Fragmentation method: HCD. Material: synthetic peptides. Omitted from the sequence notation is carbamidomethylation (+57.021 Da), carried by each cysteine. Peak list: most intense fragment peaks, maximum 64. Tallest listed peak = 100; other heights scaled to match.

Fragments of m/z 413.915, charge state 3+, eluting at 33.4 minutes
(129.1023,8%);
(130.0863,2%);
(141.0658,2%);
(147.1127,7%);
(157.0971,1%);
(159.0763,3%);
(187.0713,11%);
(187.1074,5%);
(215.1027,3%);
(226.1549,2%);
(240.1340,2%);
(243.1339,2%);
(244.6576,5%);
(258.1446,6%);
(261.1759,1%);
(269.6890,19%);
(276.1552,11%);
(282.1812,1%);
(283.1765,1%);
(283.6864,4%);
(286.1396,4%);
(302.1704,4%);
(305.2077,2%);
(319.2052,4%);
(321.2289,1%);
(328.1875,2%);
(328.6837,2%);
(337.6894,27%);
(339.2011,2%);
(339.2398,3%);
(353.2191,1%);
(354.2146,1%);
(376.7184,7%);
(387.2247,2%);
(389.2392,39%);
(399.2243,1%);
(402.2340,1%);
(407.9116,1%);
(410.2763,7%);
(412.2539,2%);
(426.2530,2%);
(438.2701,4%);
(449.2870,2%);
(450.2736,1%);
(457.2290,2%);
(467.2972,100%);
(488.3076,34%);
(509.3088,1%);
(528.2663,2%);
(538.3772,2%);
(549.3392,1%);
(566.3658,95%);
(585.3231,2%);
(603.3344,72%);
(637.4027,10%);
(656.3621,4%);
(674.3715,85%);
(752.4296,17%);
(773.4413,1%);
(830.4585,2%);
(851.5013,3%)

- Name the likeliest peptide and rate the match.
  * KPLAGVADVLEK (prob. 99%)

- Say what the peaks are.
  129.1023 is y1-H2O, 130.0863 is y1-NH3, 147.1127 is y1, 157.0971 is internal-GV, 159.0763 is internal-AD-CO, 187.0713 is internal-AD, 187.1074 is internal-DV-CO, 215.1027 is internal-DV, 226.1549 is b2, 243.1339 is internal-LE, 244.6576 is y4^2+, 258.1446 is y2-H2O, 276.1552 is y2, 282.1812 is internal-PLA, 283.6864 is b6^2+, 286.1396 is internal-VAD, 302.1704 is y5^2+, 319.2052 is b7^2+, 321.2289 is b3-H2O, 328.1875 is internal-DVL, 328.6837 is y6-H2O^2+, 337.6894 is y6^2+, 339.2011 is internal-PLAG, 339.2398 is b3, 376.7184 is b8^2+, 387.2247 is y7^2+, 389.2392 is y3, 399.2243 is internal-ADVL, 407.9116 is precursor-H2O^3+, 410.2763 is b4, 426.2530 is b9^2+, 438.2701 is internal-PLAGV, 449.2870 is b5-H2O, 450.2736 is b5-NH3, 457.2290 is internal-DVLE, 467.2972 is b5, 488.3076 is y4, 509.3088 is internal-PLAGVA, 549.3392 is b6-NH3, 566.3658 is b6, 585.3231 is y5-H2O, 603.3344 is y5, 637.4027 is b7, 656.3621 is y6-H2O, 674.3715 is y6, 752.4296 is b8, 773.4413 is y7, 830.4585 is y8, 851.5013 is b9

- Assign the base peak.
  It is b5 at m/z 467.2972: the first 5 residues (KPLAG), charge 1+.

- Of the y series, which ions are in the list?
  y1, y2, y3, y4, y5, y6, y7 and y8.

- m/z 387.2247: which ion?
  Ion: y7^2+. m/z: 387.2247. Corresponds to the last 7 residues (VADVLEK), charge 2+.

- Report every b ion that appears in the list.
  b2, b3, b4, b5, b6, b7, b8 and b9.